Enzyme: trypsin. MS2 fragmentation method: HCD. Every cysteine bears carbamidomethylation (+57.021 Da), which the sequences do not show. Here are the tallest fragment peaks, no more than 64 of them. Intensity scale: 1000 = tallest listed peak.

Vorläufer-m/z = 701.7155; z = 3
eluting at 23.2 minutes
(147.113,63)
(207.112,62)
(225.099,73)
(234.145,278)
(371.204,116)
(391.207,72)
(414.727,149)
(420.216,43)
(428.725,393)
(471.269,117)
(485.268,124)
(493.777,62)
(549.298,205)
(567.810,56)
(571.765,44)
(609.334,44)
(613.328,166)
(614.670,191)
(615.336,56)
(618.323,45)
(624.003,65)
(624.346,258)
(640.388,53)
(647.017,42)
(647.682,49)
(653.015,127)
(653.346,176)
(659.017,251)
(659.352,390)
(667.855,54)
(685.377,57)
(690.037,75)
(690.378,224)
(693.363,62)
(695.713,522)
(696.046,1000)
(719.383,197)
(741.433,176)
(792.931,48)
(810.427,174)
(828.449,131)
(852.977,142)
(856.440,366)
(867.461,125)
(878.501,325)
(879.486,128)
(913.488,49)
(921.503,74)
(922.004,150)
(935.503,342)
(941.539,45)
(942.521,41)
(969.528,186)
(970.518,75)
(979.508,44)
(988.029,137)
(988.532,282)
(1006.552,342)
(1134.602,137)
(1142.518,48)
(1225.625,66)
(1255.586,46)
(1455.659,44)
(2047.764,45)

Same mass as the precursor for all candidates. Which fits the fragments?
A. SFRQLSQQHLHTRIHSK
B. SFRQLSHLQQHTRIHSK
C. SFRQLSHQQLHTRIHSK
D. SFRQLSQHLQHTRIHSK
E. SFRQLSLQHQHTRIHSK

SFRQLSHLQQHTRIHSK, labeled B. Matched b and y ions by option: 13 for A, 22 for B, 16 for C, 15 for D and 15 for E.

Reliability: confident
Interpreted peaks:
ion	m/z
y1	147.113
y2	234.145
y3	371.204
y5	640.388
y6	741.433
y7	878.501
y8	1006.552
y9	1134.602
y9++	567.810
y10++	624.346
y13++	792.931
b3	391.207
b6	719.383
b7	856.440
b7++	428.725
b8	969.528
b8++	485.268
b9++	549.298
b10	1225.625
b10++	613.328
b13++	810.427
b15++	935.503
y8-H2O	988.532
b5-NH3	615.336
b7-NH3++	420.216
b16-NH3++	970.518
a2	207.112
a7	828.449
precursor-H2O+++	695.713
precursor-NH3+++	696.046
SH internal	225.099